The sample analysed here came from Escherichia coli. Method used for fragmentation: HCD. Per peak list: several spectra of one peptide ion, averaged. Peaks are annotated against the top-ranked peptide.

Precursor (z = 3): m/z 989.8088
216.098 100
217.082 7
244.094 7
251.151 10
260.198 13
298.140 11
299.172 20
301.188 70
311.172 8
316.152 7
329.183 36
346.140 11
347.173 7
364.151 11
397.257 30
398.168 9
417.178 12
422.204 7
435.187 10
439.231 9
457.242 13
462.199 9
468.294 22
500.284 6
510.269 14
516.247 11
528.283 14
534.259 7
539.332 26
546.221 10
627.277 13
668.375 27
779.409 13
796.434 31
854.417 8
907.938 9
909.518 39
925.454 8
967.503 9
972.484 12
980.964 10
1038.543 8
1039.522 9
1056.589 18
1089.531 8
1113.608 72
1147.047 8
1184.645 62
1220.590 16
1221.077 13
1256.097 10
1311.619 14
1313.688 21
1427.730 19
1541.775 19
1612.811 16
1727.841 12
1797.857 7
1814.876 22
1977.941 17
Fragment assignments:
ion	m/z
b3	216.10
DT internal	217.08
NE internal	244.09
HI internal	251.15
y2	260.20
DTV-H2O internal	298.14
GIQ internal	299.17
a4	301.19
b4-H2O	311.17
DTV internal	316.15
b4	329.18
FDT-H2O internal	346.14
QAF internal	347.17
FDT internal	364.15
y3	397.26
AFDT internal	435.19
b5-H2O	439.23
b5	457.24
QAFD internal	462.20
y4	468.29
a6	500.28
b6-H2O	510.27
b6	528.28
y5	539.33
y6	668.38
y7-NH3	779.41
y7	796.43
y17²⁺	907.94
y8	909.52
b10-H2O	972.48
y18-NH3²⁺	980.96
y9	1056.59
y20²⁺	1089.53
y10	1113.61
y21²⁺	1147.05
y11	1184.65
y23²⁺	1256.10
y24-NH3²⁺	1311.62
y12	1313.69
y13	1427.73
y14	1541.78
y15	1612.81
y16	1727.84
y17-NH3	1797.86
y17	1814.88
y18	1977.94
Sequence: SAGIQAFDTVYSDANNEAGFLQEAAHIK - 99%
PTMs: none
Formula: C130H195N35O45
Theoretical neutral mass: 2966.4046 Da
Cleavages seen: 23 of 27
Source protein: Citrate lyase subunit beta (citE, P0A9I1)
Residues: 195-222
Protein's organism: Escherichia coli
Order not shown by the fragments: S1-G3, T9-V10, I27-K28